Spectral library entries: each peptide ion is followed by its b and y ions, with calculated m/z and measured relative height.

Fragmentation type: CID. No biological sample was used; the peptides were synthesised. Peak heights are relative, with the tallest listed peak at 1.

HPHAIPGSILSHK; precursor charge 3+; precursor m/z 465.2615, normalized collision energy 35
[
(147.113 : 0.026) (y1),
(186.106 : 0.009) (y3 2+),
(222.111 : 0.018) (b4 2+),
(235.119 : 0.212) (b2),
(278.653 : 0.063) (b5 2+),
(284.172 : 0.028) (y2),
(299.190 : 0.024) (y5 2+),
(327.180 : 0.026) (b6 2+),
(355.690 : 0.042) (b7 2+),
(371.204 : 0.060) (y3),
(371.216 : 0.060) (y7 2+),
(372.178 : 0.073) (b3),
(399.206 : 0.058) (b8 2+),
(419.743 : 1.000) (y8 2+),
(443.215 : 0.211) (b4),
(455.748 : 0.431) (b9 2+),
(476.285 : 0.030) (y9 2+),
(484.288 : 0.104) (y4),
(511.803 : 0.039) (y10 2+),
(512.290 : 0.039) (b10 2+),
(556.299 : 0.273) (b5),
(580.333 : 0.409) (y11 2+),
(597.372 : 0.062) (y5),
(624.336 : 0.054) (b12 2+),
(628.859 : 0.104) (y12 2+),
(653.352 : 0.030) (b6),
(684.404 : 0.035) (y6),
(710.373 : 0.014) (b7),
(741.425 : 0.014) (y7),
(797.405 : 0.020) (b8),
(838.478 : 0.080) (y8),
(910.489 : 0.004) (b9),
(951.562 : 0.008) (y9),
(1022.599 : 0.006) (y10),
(1023.573 : 0.002) (b10)
]

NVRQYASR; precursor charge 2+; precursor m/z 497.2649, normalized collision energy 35
[
(175.119 : 0.469) (y1),
(214.119 : 0.153) (b2),
(262.151 : 0.137) (y2),
(312.659 : 0.034) (y5 2+),
(331.174 : 0.002) (b5 2+),
(333.188 : 0.277) (y3),
(366.693 : 0.035) (b6 2+),
(370.220 : 0.614) (b3),
(390.709 : 0.293) (y6 2+),
(440.243 : 0.316) (y7 2+),
(624.310 : 1.000) (y5),
(661.342 : 0.285) (b5),
(732.379 : 0.771) (b6),
(780.411 : 0.035) (y6),
(819.411 : 0.901) (b7),
(879.480 : 0.003) (y7)
]

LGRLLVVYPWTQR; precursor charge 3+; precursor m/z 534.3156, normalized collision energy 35
[
(171.113 : 0.003) (b2),
(175.119 : 0.006) (y1),
(202.616 : 0.001) (y3 2+),
(277.195 : 0.007) (b5 2+),
(295.656 : 0.004) (y4 2+),
(303.178 : 0.012) (y2),
(326.729 : 0.020) (b6 2+),
(327.214 : 0.018) (b3),
(404.225 : 0.077) (y3),
(425.714 : 0.470) (y6 2+),
(440.298 : 0.006) (b4),
(457.795 : 0.029) (b8 2+),
(475.248 : 0.045) (y7 2+),
(506.321 : 0.038) (b9 2+),
(524.782 : 0.002) (y8 2+),
(553.382 : 0.013) (b5),
(581.324 : 0.002) (y9 2+),
(590.305 : 0.122) (y4),
(599.361 : 0.023) (b10 2+),
(637.866 : 0.001) (y10 2+),
(649.885 : 0.014) (b11 2+),
(652.450 : 0.099) (b6),
(687.357 : 1.000) (y5),
(713.914 : 0.010) (b12 2+),
(715.917 : 0.001) (y11 2+),
(744.428 : 0.003) (y12 2+),
(751.519 : 0.237) (b7),
(850.421 : 0.103) (y6),
(914.582 : 0.332) (b8),
(949.489 : 0.014) (y7),
(1048.557 : 0.002) (y8),
(1197.714 : 0.001) (b10)
]